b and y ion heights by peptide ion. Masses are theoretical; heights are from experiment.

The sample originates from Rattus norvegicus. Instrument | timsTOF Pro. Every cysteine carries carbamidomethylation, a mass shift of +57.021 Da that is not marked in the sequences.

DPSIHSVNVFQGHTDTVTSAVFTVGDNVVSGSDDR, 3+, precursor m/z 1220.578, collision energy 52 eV
-----
300.119; 0.59 b3
550.262; 0.50 b5
636.258; 0.36 y6
760.368; 0.62 b14(2+)
917.940; 0.67 b17(2+)
968.463; 0.59 b18(2+)
1097.032; 1.00 b21(2+)
1120.487; 0.07 y11
1320.603; 0.46 y13
-----

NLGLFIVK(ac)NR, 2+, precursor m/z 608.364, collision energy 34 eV
-----
228.134; 0.49 b2
285.156; 0.24 b3
398.240; 0.44 b4
459.267; 0.43 y3
545.308; 0.16 b5
558.336; 1.00 y4
658.392; 0.34 b6
671.420; 0.40 y5
818.488; 0.83 y6
927.566; 0.23 b8
931.572; 0.22 y7
988.594; 0.96 y8
-----

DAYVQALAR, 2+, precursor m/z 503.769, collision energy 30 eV
-----
350.135; 0.32 b3
359.240; 0.35 y3
430.277; 0.86 y4
449.203; 0.30 b4
558.336; 1.00 y5
577.262; 0.49 b5
657.404; 0.71 y6
761.383; 0.33 b7
820.468; 0.29 y7
-----

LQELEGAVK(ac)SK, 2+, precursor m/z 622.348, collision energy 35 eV
-----
234.145; 0.79 y2
242.150; 1.00 b2
371.193; 0.56 b3
404.250; 0.56 y3
484.277; 0.36 b4
503.319; 0.32 y4
574.356; 0.61 y5
631.377; 0.47 y6
741.378; 0.40 b7
760.420; 0.75 y7
840.446; 0.90 b8
873.504; 0.74 y8
1002.547; 0.70 y9
1130.605; 0.60 y10
-----